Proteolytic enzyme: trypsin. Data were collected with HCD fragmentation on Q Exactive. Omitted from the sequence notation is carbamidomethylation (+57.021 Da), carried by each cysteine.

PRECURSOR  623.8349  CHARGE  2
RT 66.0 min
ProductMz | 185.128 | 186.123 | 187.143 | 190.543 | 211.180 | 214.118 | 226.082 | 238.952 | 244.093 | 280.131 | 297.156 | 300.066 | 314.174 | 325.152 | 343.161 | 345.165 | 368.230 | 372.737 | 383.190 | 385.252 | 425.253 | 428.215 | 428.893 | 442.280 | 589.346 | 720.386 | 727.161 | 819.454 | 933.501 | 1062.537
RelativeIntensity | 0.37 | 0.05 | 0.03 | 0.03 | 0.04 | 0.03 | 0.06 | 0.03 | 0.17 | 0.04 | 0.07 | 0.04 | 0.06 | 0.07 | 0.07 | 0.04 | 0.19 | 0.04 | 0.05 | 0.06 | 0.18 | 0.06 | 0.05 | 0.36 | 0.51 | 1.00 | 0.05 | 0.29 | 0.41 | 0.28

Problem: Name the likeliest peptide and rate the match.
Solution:
1. ALENVMFGPLR [0.99]

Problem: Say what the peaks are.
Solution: 385.252 y3, 442.280 y4, 589.346 y5, 720.386 y6, 819.454 y7, 933.501 y8, 1062.537 y9, 185.128 b2, 314.174 b3, 428.215 b4, 368.230 y3-NH3, 425.253 y4-NH3, 186.123 int. NV-CO, 214.118 int. NV, 226.082 int. EN-H2O, 244.093 int. EN, 325.152 int. ENV-H2O, 343.161 int. ENV